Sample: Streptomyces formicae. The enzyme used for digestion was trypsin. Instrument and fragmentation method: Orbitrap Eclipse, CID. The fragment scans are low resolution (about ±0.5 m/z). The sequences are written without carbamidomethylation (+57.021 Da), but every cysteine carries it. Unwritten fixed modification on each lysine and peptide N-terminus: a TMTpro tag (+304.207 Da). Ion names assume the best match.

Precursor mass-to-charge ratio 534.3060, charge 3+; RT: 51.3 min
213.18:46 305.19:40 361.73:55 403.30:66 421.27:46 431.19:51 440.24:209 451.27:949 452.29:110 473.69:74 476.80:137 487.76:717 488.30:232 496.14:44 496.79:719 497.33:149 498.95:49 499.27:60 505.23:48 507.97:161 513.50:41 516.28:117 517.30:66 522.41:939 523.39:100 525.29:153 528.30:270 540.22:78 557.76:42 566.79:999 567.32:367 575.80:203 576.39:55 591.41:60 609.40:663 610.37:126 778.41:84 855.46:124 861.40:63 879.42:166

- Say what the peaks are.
  451.27 = y1; 522.41 = y2; 609.40 = y3; 305.19 = y3^2+; 361.73 = y4^2+; 505.23 = b2; 778.41 = b5; 879.42 = b6; 440.24 = b6^2+; 496.79 = b7^2+; 575.80 = b9^2+; 591.41 = y3-H2O; 403.30 = y5-H2O^2+; 861.40 = b6-H2O; 431.19 = b6-H2O^2+; 487.76 = b7-H2O^2+; 566.79 = b9-H2O^2+; 528.30 = precursor-H2O^3+; 452.29 = y1 iso1; 523.39 = y2 iso1; 610.37 = y3 iso1

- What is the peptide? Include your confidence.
  1. AETGDTLSAK [0.99]

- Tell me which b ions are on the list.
  b2, b5, b6, b7 and b9.

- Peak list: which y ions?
  y1, y2, y3 and y4.

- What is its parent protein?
  Translation elongation factor G-related protein (KY5_1312, A0A291Q3J0), residues 420 to 429.